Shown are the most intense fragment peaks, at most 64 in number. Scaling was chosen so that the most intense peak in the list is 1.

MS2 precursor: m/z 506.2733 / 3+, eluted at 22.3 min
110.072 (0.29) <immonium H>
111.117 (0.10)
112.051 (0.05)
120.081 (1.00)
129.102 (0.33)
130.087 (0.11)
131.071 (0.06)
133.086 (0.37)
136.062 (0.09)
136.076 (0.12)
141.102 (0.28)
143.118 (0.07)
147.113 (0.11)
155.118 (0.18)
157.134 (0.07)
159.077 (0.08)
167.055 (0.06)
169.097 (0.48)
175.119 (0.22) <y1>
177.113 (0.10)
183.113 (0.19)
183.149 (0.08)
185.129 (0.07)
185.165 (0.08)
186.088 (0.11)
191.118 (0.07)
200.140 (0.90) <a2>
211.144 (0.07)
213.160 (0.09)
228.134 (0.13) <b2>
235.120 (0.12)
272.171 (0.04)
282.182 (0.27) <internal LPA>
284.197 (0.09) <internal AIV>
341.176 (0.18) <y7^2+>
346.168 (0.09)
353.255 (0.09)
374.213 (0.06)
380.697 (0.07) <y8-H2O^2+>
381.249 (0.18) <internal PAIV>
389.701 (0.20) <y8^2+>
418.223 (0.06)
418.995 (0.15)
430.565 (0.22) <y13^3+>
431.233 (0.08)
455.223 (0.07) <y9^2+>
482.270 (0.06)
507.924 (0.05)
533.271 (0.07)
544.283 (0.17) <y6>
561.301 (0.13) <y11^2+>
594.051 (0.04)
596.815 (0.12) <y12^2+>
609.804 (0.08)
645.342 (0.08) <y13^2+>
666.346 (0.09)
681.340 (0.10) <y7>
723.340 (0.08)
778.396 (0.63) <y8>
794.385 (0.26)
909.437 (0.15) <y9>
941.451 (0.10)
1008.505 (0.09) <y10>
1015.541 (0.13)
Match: NLPAIVMPHGGPSAR (confidence 0.99)
Mods: none
Molecular formula: C66H109N21O18S
Precursor mass error: +0.0 ppm
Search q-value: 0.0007
Protein match: Acylamino-acid-releasing enzyme (CCNA_03355, A0A0H3CC42)
Species: Caulobacter vibrioides

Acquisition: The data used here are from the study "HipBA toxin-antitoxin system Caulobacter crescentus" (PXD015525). Origin (species): Caulobacter vibrioides NA1000. Cells lysed by pressure disruption, TCA/acetone protein precipitation, Lys-C/trypsin digestion, SCX fractionation, Fe-IMAC phosphopeptide enrichment; nano-LC C18 reversed phase, Q Exactive data-dependent MS/MS, positive mode. Experimental condition: strain: NA1000; material: cells; genotype: wild type; time: exponential phase; medium: PYE; extract: SCX fraction, IMAC phosphopeptide enrichment. Peptides were produced with trypsin as the protease. Spectra from Q Exactive, fragmentation method HCD.